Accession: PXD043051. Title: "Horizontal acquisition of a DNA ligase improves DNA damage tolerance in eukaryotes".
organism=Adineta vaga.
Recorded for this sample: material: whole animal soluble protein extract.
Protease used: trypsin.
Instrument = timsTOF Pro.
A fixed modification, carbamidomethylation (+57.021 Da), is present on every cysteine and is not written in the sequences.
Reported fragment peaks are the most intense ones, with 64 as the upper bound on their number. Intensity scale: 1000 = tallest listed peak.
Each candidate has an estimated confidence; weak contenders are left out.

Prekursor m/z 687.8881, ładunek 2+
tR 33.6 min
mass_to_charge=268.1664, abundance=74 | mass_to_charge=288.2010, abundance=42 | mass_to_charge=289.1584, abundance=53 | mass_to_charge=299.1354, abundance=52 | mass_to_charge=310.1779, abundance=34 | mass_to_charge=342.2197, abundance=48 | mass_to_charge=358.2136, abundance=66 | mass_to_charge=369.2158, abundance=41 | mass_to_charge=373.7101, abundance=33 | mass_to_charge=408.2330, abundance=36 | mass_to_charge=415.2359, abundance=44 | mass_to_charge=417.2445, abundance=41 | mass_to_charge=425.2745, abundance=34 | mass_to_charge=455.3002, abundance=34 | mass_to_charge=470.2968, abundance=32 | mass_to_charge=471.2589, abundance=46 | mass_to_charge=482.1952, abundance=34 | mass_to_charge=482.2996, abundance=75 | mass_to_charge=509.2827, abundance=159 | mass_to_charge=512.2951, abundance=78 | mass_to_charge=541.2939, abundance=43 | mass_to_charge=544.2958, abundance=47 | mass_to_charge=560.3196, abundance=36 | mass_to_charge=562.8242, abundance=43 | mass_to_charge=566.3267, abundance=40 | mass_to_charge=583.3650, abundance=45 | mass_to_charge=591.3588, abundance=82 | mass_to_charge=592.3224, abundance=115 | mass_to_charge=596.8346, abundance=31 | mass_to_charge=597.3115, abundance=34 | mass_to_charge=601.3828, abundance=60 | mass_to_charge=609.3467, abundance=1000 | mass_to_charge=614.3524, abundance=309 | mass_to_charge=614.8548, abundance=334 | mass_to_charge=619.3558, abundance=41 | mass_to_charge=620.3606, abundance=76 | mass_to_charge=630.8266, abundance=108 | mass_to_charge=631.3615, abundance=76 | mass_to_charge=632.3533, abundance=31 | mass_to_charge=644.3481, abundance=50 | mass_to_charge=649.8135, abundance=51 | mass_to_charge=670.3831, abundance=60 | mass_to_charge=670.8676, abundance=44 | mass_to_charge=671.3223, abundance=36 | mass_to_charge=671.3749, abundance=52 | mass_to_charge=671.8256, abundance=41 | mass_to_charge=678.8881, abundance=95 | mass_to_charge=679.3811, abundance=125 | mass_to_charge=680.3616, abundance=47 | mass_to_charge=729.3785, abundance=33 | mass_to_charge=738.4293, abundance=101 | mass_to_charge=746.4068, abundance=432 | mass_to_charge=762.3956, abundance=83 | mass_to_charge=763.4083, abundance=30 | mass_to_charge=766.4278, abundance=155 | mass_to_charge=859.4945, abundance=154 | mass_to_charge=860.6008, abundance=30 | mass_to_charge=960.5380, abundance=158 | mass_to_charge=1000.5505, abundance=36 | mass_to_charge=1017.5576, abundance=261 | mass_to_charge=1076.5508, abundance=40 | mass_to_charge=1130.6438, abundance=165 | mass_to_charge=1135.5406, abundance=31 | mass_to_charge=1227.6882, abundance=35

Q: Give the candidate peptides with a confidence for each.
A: FPLGTLHPSHLR, 0.99

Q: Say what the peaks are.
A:
  288.2010 y(2)+ +LR
  512.2951 y(4)+ +SH
  609.3467 y(5)+ +P
  746.4068 y(6)+ +H
  373.7101 y(6)++
  859.4945 y(7)+ +L
  960.5380 y(8)+ +T
  1017.5576 y(9)+ +G
  509.2827 y(9)++
  1130.6438 y(10)+ +L
  1227.6882 y(11)+ +P
  614.3524 y(11)++
  358.2136 b(3)+ +FPL
  415.2359 b(4)+ +G
  766.4278 b(7)+ +TLH
  544.2958 b(10)++ +PSH
  408.2330 y(3)-NH3+
  592.3224 y(5)-NH3+
  729.3785 y(6)-NH3+
  738.4293 a(7)+
  678.8881 p-H2O++
  679.3811 p-NH3++
  268.1664 PLG internal
  369.2158 PLGT internal
  482.2996 PLGTL internal
  619.3558 PLGTLH internal
  614.8548 y(11)++ isotope

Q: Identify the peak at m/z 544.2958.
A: The ion at m/z 544.2958 is b(10)++, corresponding to the first 10 residues (FPLGTLHPSH), charge 2+.

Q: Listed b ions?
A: b3, b4, b7 and b10.

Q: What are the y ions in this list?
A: y2, y4, y5, y6, y7, y8, y9, y10 and y11.

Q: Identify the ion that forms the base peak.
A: The ion at m/z 609.3467 is y(5)+, corresponding to the last 5 residues (PSHLR), charge 1+.